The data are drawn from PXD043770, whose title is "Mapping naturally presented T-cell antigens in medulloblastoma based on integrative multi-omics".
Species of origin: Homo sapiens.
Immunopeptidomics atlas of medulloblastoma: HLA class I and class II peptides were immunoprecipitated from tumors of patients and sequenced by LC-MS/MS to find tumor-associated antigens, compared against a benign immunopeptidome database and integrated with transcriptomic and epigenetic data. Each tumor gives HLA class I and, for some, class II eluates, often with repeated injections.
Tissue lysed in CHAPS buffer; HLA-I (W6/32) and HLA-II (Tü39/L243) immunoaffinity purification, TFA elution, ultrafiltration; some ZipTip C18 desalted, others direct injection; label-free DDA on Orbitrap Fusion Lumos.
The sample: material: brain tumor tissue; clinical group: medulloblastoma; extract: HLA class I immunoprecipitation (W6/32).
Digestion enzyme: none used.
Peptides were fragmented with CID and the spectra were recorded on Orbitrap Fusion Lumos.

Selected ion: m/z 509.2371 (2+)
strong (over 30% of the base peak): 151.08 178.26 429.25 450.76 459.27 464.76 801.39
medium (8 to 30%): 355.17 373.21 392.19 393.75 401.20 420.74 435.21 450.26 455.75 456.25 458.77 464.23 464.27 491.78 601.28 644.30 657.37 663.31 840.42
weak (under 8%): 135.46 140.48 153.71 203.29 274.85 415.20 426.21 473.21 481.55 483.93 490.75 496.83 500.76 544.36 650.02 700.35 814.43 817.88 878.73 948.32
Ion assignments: {"y3 +HQA": 355.17, "y5 +M[Oxidation]V": 601.28, "y6 +V": 700.35, "y7 +T": 801.39, "y7^2+": 401.20, "b6": 663.31, "y7-H2O^2+": 392.19}
Plausible peptides:
#1 SETVM[Oxidation]VHQA, 90%
Mods: oxidation on M5
Precursor mass error: -0.0 ppm
Explained intensity: 13%
Cleavages seen: 4 of 8
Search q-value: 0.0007
Protein match: Sushi domain-containing protein 6 (SUSD6, Q92537)
Measured neutral mass: 1016.460 Da
Residues the ladder does not order: S1-E2, M5-V6, H7-A9